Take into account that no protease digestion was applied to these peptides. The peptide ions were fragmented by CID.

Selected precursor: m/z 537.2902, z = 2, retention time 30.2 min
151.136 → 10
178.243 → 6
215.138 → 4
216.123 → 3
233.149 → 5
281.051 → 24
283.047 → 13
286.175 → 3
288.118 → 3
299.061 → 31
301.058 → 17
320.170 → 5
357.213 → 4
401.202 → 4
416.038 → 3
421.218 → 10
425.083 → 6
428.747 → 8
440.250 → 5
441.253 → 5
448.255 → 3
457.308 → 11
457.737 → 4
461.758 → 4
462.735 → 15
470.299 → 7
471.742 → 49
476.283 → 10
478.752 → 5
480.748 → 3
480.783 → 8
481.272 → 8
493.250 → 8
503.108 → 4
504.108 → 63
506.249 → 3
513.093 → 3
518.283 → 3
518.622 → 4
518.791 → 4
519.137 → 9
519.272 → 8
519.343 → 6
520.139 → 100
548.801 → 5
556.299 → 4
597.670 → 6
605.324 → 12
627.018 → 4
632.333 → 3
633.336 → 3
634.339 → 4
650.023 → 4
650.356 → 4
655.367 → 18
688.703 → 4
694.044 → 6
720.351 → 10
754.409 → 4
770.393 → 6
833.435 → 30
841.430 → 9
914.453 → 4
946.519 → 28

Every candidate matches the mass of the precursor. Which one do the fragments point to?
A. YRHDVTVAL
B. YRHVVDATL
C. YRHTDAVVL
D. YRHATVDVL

The answer is B, YRHVVDATL. How many b and y ions does each candidate match? 3 for A, 10 for B, 3 for C and 3 for D.

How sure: almost certain, 99%
Annotation: b8(2+) = 471.742, b5 = 655.367, b8-H2O(2+) = 462.735, b7(2+) = 421.218, b7 = 841.430, b6 = 770.393, y2 = 233.149, b2 = 320.170, y4-H2O = 401.202, b4 = 556.299, y2-H2O = 215.138, y7 = 754.409, y3-H2O = 286.175, y5 = 518.283, int(DAT) = 288.118
Another precursor seems to contribute: KLIDRTESL, 2+, precursor 537.81. Ions: b4 = 470.299, y5 = 605.324, y6 = 720.351, y7 = 833.435, y8 = 946.519